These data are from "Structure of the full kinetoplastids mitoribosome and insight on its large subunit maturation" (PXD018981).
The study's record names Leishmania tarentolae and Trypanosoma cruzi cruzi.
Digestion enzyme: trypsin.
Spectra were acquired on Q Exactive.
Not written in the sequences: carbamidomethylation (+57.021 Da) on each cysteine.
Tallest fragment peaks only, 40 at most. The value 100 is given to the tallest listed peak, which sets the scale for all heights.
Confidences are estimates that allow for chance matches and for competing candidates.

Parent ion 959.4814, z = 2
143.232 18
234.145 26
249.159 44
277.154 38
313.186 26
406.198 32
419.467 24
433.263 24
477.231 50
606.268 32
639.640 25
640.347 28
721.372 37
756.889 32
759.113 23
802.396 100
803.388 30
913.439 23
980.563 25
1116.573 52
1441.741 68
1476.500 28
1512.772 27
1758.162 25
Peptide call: IYEAPSKQAQPVENESK
Chance of being right: 90%
Modifications: none
Chemical formula: C83H132N22O30
Calculated monoisotopic mass: 1916.9480 Da
Mass error: +0.1 ppm
Intensity explained: 67%
Cleavages seen: 6 of 16
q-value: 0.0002
Precursor neutral mass: 1916.948 Da
Order not shown by the fragments: I1-Y2, P5-Q10, P11-E13, N14-E15, S16-K17
Interpreted peaks:
- 234.145: y2
- 802.396: y7
- 1512.772: y14
- 756.889: y14(2+)
- 277.154: b2
- 406.198: b3
- 477.231: b4
- 1116.573: b10
- 1441.741: b13
- 721.372: b13(2+)
- 249.159: a2
- 313.186: internal-PSK
- 640.347: internal-PSKQAQ